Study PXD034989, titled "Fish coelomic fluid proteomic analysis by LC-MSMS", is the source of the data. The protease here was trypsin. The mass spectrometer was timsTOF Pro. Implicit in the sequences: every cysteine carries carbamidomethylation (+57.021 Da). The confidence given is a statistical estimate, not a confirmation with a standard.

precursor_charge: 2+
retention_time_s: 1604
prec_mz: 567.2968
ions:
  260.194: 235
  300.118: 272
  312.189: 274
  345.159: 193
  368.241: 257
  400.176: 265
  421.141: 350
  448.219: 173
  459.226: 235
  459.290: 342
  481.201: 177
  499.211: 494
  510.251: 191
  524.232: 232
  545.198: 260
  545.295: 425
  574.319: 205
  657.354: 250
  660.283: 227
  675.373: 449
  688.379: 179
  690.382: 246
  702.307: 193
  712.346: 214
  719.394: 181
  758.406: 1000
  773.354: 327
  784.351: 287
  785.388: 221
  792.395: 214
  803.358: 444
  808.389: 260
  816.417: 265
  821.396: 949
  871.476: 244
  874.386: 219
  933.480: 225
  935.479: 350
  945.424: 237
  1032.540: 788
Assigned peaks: 260.194 y2 | 312.189 b3 | 459.226 b4 | 459.290 y5 | 574.319 y6 | 657.354 y7-H2O | 675.373 y7 | 758.406 y8-CH4SO | 803.358 b8 | 874.386 b9 | 935.479 y9 | 1032.540 y10
Peptide candidates:
1. TPLM[Oxidation]TDGAAIK: 0.99
Calculated monoisotopic mass: 1132.5798 Da | Precursor error: -0.7 ppm | Explained intensity: 38% | Backbone bonds with an ion: 8 of 10 | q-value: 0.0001 | Precursor neutral mass: 1132.579 Da